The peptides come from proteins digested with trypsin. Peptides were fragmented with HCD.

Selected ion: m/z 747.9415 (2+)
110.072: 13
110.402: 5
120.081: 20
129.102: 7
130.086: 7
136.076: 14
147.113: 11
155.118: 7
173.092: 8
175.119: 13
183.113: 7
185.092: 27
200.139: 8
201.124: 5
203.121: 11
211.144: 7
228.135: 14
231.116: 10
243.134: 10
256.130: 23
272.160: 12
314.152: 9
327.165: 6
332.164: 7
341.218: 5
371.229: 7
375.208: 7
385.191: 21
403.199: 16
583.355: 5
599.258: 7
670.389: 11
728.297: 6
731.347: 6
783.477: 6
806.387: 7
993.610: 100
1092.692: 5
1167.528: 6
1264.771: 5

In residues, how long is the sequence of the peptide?
It has 14 residues.

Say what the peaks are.
- y1, 175.119
- y5, 583.355
- y6, 670.389
- y7, 783.477
- y9, 993.610
- y12, 1264.771
- b2, 231.116
- b3, 332.164
- b4, 403.199
- b3-H2O, 314.152
- b4-H2O, 385.191
- a2, 203.121
- a4, 375.208
- TA internal, 173.092
- LS-H2O internal, 183.113
- SP internal, 185.092
- LS internal, 201.124
- PL internal, 211.144
- TAV internal, 272.160

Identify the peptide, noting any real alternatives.
1. VMTAVPLLSPTPLR | 99%

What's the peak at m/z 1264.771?
m/z 1264.771 corresponds to y12, i.e. the last 12 residues (TAVPLLSPTPLR), charge 1+.

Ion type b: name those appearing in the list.
b2, b3 and b4.

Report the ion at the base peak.
You are looking at y9 at m/z 993.610, which corresponds to the last 9 residues (PLLSPTPLR), charge 1+.